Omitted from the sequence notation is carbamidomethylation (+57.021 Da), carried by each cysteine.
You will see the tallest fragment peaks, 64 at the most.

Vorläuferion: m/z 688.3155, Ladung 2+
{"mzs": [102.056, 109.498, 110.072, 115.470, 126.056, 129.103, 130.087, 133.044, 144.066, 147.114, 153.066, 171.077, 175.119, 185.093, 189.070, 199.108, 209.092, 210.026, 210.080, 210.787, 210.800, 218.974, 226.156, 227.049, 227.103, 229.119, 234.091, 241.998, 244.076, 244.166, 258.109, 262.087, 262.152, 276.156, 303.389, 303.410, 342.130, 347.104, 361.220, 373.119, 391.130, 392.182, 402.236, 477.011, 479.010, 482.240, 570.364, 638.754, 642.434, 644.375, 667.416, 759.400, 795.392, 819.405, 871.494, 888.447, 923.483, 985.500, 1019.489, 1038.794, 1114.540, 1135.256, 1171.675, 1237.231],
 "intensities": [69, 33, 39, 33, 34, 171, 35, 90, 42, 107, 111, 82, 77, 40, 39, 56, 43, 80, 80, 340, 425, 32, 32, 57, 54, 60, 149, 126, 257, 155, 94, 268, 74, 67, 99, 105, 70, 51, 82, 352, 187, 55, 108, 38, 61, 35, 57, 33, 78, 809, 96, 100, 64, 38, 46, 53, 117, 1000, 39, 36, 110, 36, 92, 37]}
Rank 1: CTEPEDPSVVSR
Match confidence: confident
Calculated mass: 1374.6085 Da | Intensity explained: 52% | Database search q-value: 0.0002 | Precursor neutral mass: 1374.616 Da
Matched peaks: y1 +R at 175.119 | y2 +S at 262.152 | y3 +V at 361.220 | y6 +PSV at 644.375 | y7 +D at 759.400 | y8 +E at 888.447 | y9 +P at 985.500 | y10 +E at 1114.540 | b2 +CT at 262.087 | b3 +E at 391.130 | b2-18 at 244.076 | b3-18 at 373.119 | a1 at 133.044 | a2 at 234.091 | PS internal at 185.093 | EP-28 internal at 199.108 | EP-18 internal at 209.092 | EP internal at 227.103 | PED internal at 342.130 | Imm-E at 102.056

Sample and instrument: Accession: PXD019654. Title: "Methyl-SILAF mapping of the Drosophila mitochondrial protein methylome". The material is from Drosophila melanogaster. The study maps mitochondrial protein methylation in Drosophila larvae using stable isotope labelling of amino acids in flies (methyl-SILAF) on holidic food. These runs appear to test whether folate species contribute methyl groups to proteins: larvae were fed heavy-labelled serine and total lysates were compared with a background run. Digestion enzyme: trypsin. Fragmented by HCD.